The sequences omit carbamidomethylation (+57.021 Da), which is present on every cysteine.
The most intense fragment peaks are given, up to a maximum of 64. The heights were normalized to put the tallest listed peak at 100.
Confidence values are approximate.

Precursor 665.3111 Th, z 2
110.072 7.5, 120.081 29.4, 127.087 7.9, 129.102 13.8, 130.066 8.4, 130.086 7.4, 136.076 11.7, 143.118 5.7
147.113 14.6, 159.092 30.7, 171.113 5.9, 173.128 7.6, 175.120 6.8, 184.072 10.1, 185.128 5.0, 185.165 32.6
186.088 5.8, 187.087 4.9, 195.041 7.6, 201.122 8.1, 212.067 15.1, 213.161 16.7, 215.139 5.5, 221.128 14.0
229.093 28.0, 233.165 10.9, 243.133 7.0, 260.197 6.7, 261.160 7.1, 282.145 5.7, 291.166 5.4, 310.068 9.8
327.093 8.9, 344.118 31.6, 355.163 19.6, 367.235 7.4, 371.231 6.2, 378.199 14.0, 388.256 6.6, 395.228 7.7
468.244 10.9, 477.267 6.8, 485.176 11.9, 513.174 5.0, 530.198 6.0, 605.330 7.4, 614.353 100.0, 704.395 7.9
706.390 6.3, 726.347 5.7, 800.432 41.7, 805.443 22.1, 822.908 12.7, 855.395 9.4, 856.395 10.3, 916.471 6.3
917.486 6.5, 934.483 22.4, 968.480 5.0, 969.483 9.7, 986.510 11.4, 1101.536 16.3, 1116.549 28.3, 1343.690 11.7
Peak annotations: y1 +K 147.113, y2 +L 260.197, y3 +Q 388.256, y5 +PE 614.353, y6 +W 800.432, y7 +W 986.510, y8 +D 1101.536, b2 +NN 229.093, b3 +D 344.118, b4 +W 530.198, y1-H2O 129.102, y1-NH3 130.086, y3-NH3 371.231, y7-NH3 969.483, b2-NH3 212.067, b3-NH3 327.093, b4-NH3 513.174, internal-PEQ 355.163, internal-PEQL 468.244, imm W 159.092
Best match: NNDWWPEQLK
Conf.: 0.90
Other candidates: none
Chemical formula: C61H84N16O18 | Cleavages seen: 7 of 9 | Species: Sordaria macrospora | Measured neutral mass: 1328.608 Da | Order not fixed by the main ion series: P6-E7

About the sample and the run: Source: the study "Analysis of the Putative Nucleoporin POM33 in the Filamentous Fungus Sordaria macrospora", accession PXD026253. Taxon: Sordaria macrospora. The sample: material: mycelium; medium: biomalt maize medium (BMM), liquid; time: 3 days growth; extract: anti-TagRFP-T pulldown, in-gel tryptic digest. The peptides come from proteins digested with trypsin. For these measurements the instrument was Q Exactive HF. Fragment peaks have been charge-reduced to 1+ wherever their charge could be determined.